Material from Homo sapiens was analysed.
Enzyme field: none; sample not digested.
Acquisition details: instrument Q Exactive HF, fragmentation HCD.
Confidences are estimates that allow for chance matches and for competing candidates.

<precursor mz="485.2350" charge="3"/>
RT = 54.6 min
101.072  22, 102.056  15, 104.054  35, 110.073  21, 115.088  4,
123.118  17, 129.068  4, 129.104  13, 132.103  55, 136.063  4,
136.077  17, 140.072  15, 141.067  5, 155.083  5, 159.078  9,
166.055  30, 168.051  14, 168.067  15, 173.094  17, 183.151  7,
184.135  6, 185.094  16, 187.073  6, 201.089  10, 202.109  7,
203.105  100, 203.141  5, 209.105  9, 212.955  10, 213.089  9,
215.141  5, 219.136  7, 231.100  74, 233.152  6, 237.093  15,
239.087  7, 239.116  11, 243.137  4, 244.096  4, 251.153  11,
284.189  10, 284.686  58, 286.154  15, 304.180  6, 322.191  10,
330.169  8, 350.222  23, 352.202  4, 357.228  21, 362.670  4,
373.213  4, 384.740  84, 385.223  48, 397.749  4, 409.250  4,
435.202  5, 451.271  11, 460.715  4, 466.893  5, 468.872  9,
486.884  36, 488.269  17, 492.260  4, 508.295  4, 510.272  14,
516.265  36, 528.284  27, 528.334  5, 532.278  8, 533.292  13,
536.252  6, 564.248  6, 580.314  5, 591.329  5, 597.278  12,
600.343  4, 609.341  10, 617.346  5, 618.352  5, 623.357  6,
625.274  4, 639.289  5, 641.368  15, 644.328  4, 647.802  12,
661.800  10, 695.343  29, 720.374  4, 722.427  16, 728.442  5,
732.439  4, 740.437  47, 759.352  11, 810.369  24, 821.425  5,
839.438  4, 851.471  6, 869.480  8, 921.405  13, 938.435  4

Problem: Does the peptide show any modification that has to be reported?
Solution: No, none to report.

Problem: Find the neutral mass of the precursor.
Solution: It comes to 1452.683 Da, via (m/z − 1.00728) × 3.

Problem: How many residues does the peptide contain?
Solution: Residue count: 11.

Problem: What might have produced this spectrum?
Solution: REVMQDYRDEL [99%]

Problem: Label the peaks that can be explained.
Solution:
mz,ion
132.103,y1
532.278,y4
695.343,y5
810.369,y6
938.435,y7
286.154,b2
385.223,b3
516.265,b4
644.328,b5
759.352,b6
597.278,b9++
661.800,b10++
243.137,y2-H2O
921.405,y7-NH3
460.715,y7-H2O++
357.228,a3
488.269,a4
435.202,int DYR
564.248,int YRDE
101.072,Imm-Q
102.056,Imm-E
104.054,Imm-M
136.077,Imm-Y

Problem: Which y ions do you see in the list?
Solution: y1, y4, y5, y6 and y7.

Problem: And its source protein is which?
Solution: Condensin-2 complex subunit D3 (NCAPD3, P42695), residues 1228 to 1238.